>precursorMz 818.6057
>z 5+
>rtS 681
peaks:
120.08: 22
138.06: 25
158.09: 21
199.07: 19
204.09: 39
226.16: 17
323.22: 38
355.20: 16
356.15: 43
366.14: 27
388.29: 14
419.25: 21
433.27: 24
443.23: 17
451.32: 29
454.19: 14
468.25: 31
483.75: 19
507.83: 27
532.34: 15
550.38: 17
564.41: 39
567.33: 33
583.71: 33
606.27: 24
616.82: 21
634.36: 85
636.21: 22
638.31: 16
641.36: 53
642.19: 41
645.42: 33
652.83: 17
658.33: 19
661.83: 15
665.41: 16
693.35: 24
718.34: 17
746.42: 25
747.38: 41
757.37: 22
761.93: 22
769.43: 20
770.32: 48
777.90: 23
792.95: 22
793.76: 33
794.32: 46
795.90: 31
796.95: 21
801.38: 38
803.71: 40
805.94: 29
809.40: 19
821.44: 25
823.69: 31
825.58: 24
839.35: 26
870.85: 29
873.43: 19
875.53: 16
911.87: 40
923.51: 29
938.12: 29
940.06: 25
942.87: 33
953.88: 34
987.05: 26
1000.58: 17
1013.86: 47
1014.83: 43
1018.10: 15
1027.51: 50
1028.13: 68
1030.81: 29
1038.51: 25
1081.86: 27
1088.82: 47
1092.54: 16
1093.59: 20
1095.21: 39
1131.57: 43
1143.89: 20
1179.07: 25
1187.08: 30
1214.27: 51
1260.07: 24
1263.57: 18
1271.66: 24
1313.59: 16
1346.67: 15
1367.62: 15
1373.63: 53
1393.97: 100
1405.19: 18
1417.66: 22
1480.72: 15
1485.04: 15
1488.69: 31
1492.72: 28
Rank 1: [+304.2071]-NILPEEIC[+57.0215]NAEEDDDSNLEHLHLENNYIK[+304.2071]
Chance of being right: 90%
PTMs: a TMTpro tag on the N-terminus, carbamidomethylation on C8 and a TMTpro tag on K29
Formula: C163[13C]14H276N42[15N]4O62S
Calculated mass: 4087.9930 Da
Error: -0.2 ppm
Share of listed intensity explained: 9%
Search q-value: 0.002
Protein: Extracellular matrix protein 2 (ECM2, O94769)
Organism: Homo sapiens
Observed mass: 4087.992 Da
Order not shown by the fragments: P4-E6, C8-E12, D13-E19, H20-Y27
Fragment assignments: {"564.41": "y(2)", "645.42": "b(3)", "1488.69": "y(22)^2", "1187.08": "y(17)^2", "451.32": "y(1)", "792.95": "y(10)^2", "419.25": "b(1)", "1000.58": "b(6)", "226.16": "y(1)^2", "532.34": "b(2)"}

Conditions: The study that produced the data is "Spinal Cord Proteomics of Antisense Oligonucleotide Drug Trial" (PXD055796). The sample analysed here came from Homo sapiens. Sample details: run type: fraction series; material: spinal cord tissue; extract: high-pH reversed-phase peptide fraction; fraction: 57. Proteins were digested with trypsin. MS2 spectra: HCD, acquired on Orbitrap Astral.